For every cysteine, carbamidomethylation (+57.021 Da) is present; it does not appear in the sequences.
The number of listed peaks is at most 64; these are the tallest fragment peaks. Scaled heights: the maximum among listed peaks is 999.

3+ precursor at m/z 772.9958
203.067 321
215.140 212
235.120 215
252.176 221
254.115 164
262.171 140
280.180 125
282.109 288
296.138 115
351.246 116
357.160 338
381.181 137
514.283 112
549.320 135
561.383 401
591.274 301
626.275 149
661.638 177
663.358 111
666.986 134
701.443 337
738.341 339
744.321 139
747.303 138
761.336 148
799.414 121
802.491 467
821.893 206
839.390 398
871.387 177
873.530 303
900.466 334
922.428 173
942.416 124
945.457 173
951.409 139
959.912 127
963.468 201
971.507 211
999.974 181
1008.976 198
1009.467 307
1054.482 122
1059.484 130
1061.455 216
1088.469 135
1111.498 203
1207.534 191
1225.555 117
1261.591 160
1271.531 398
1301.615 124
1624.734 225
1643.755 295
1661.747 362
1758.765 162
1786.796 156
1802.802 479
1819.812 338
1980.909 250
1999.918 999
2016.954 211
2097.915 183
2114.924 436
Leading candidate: DSPVCPHFTTNGNENSS(ph)IEK(+4) (50%); alternatively DSPVCPHFTTNGNENS(ph)SIEK(+4) (40%)
Positional isomers that this scan does not fully resolve.
Protein: Lipopolysaccharide-responsive and beige-like anchor protein (LRBA, P50851) | Location: 978-997 | Protein's organism: Homo sapiens | Observed mass: 2315.966 Da
Matched peaks (best match): [(280.180, "y2"), (761.336, "y6"), (1061.455, "y9"), (1758.765, "y15"), (959.912, "y16²⁺"), (2114.924, "y18"), (203.067, "b2"), (262.171, "y2-H2O"), (549.320, "y5-H3PO4"), (663.358, "y6-H3PO4"), (744.321, "y6-NH3"), (963.468, "y9-H3PO4"), (871.387, "y15-NH3²⁺"), (2016.954, "y18-H3PO4"), (2097.915, "y18-NH3"), (1008.976, "y18-H3PO4²⁺"), (282.109, "b3-H2O"), (381.181, "b4-H2O"), (357.160, "int. PVC"), (591.274, "int. PVCPH"), (738.341, "int. PVCPHF")]

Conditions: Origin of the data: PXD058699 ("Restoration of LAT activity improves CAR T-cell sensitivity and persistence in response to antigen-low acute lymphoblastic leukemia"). The material is from Homo sapiens. The peptides come from proteins digested with trypsin. Mass spectrometer used: Q Exactive HF-X. Fragments with a clear isotope pattern were recalculated as singly charged ions.